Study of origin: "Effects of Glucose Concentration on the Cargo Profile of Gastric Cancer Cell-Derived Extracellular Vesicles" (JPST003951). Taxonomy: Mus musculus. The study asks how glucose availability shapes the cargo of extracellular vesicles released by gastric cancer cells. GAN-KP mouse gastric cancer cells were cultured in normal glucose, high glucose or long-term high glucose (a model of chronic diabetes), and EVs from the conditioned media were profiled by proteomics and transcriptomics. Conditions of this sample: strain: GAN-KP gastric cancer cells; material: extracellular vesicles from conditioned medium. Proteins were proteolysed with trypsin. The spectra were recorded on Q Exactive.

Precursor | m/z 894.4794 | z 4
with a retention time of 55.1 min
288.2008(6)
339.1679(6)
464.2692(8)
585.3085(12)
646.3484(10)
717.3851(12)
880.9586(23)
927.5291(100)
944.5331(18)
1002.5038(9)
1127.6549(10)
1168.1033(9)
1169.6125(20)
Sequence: SSSSLLASPSHIAAKEPTPSIASDISLPIATQELR
Assignment confidence: 60%
Precursor neutral mass: 3573.888 Da
Peak annotations:
| m/z | ion |
|---|---|
| 288.20 | y2 |
| 717.39 | y6 |
| 927.53 | y8 |
| 464.27 | y8 2+ |
| 1127.65 | y10 |
| 646.35 | b7 |
| 1168.10 | b24 2+ |